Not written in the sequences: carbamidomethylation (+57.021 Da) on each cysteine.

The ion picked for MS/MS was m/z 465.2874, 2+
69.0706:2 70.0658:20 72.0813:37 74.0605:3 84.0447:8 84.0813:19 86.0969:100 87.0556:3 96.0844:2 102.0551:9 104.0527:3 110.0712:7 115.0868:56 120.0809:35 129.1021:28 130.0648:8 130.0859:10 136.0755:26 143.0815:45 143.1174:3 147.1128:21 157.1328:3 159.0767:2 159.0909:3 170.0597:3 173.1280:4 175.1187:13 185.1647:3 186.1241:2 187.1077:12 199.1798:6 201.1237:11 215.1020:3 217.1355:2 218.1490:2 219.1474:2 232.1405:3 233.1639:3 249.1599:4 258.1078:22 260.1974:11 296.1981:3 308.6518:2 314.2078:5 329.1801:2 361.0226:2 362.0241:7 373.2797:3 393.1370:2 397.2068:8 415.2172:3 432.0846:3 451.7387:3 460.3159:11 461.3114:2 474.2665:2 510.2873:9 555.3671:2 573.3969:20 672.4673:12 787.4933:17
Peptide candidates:
- AADVLSLLK | 0.99
PTMs: none | Error: +1.0 ppm | Matched intensity: 67% | Neutral mass: 928.560 Da
Fragment assignments: 72.0813 imm V, 84.0813 imm K-NH3, 86.0969 imm L/I, 115.0868 a2+, 129.1021 y1-H2O+, 130.0859 y1-NH3+, 143.0815 b2+, 147.1128 y1+, 173.1280 LS-CO internal, 187.1077 DV-CO internal, 201.1237 LS internal, 215.1020 DV internal, 258.1078 b3+, 260.1974 y2+, 296.1981 LSL-H2O internal, 314.2078 LSL internal, 373.2797 y3+, 415.2172 DVLS internal, 460.3159 y4+, 573.3969 y5+, 672.4673 y6+, 787.4933 y7+

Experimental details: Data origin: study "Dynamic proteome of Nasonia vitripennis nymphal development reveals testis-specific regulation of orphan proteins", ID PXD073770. Derived from Nasonia vitripennis. Digest: trypsin. The measurements were made on Q Exactive HF.